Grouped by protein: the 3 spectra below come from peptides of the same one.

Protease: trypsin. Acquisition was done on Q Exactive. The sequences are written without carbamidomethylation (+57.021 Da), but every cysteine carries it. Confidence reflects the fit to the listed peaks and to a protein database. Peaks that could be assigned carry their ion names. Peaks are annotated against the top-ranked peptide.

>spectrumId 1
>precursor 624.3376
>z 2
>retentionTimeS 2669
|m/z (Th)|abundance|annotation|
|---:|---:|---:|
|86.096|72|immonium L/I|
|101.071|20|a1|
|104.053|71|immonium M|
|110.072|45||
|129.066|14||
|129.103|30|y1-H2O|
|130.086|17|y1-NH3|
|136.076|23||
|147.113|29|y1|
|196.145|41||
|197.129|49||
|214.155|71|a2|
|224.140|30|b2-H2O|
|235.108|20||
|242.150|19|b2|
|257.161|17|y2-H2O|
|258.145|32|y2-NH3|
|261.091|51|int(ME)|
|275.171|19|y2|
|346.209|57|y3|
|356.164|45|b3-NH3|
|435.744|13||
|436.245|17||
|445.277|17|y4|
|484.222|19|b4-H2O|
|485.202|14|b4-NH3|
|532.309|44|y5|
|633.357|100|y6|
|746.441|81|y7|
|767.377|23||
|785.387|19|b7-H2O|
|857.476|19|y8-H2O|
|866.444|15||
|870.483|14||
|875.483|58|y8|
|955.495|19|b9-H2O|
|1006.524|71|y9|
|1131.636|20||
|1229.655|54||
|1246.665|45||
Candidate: QLMELTSVAQK
Confidence in the match: very high

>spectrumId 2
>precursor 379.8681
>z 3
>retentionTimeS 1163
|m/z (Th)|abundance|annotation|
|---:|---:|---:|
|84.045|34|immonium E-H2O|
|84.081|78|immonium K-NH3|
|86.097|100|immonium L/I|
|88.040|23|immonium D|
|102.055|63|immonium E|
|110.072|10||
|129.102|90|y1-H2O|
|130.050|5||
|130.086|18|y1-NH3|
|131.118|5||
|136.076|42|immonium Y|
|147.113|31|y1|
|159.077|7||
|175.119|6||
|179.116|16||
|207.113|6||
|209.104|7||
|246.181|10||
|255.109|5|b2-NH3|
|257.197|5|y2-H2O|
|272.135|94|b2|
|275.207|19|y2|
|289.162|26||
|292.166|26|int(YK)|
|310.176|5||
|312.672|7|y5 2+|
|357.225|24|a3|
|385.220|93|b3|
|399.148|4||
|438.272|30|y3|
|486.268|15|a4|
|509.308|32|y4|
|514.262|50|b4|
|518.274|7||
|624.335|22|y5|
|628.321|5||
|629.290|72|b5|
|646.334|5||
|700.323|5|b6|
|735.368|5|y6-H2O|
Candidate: RDIEDAYKK
Confidence in the match: very high

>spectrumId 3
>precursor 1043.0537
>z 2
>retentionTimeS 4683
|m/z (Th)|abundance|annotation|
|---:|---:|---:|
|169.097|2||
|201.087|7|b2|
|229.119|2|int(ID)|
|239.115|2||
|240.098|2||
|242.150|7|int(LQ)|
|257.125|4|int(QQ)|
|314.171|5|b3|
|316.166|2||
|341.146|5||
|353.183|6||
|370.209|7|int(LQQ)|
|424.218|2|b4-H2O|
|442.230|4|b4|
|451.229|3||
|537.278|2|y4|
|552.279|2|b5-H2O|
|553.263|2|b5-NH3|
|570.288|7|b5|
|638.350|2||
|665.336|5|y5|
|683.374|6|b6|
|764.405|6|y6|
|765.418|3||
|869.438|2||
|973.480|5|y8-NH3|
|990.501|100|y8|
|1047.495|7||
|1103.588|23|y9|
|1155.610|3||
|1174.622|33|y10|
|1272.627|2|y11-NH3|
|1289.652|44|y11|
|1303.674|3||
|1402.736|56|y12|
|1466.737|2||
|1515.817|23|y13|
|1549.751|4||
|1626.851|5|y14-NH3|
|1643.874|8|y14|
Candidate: AELQQIIDALPEVQNTFR
Confidence in the match: very high

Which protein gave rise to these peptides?
Uncharacterized protein (FUT82_04485, A0A0B7GW31, Treponema phagedenis).

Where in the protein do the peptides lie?
QLMELTSVAQK (114-124), AELQQIIDALPEVQNTFR (148-165), RDIEDAYKK (527-535).

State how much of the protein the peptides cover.
Out of 1103 residues, 38; that is 3%.